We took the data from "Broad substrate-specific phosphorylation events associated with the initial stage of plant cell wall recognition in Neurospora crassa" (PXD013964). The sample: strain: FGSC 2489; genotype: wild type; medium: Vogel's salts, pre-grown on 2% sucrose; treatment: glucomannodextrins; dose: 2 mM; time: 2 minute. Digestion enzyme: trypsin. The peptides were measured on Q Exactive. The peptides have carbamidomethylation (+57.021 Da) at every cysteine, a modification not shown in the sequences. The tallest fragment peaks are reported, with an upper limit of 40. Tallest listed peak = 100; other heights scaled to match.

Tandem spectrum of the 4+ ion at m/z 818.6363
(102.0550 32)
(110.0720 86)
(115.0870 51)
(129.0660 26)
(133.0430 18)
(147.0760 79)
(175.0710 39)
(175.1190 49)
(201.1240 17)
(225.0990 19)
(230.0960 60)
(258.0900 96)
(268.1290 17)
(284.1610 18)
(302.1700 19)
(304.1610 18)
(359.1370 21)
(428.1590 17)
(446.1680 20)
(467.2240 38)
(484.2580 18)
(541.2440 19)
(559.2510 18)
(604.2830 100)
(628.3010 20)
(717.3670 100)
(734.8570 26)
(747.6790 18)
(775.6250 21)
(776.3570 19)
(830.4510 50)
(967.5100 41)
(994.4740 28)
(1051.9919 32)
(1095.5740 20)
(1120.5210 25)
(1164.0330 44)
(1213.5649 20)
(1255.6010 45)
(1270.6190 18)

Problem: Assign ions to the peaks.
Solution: 175.1190 y1; 304.1610 y2; 467.2240 y3; 604.2830 y4; 717.3670 y5; 830.4510 y6; 967.5100 y7; 484.2580 y7 2+; 1095.5740 y8; 1255.6010 y9; 628.3010 y9 2+; 734.8570 y11 2+; 994.4740 y16 2+; 1051.9919 y17 2+; 1120.5210 y18 2+; 1164.0330 y19 2+; 776.3570 y19 3+; 1213.5649 y20 2+; 175.0710 b2; 147.0760 a2; 201.1240 internal SI; 225.0990 internal SH; 230.0960 internal PC-CO; 258.0900 internal PC; 284.1610 internal TSI-H2O; 302.1700 internal TSI; 359.1370 internal PCT; 446.1680 internal SPCT; 559.2510 internal PCTSI; 102.0550 imm(E); 110.0720 imm(H); 133.0430 imm(C(cam))

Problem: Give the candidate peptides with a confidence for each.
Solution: SSPCTSIIVSHDSGFLDNVCQHIIHYER
Estimated confidence: 99%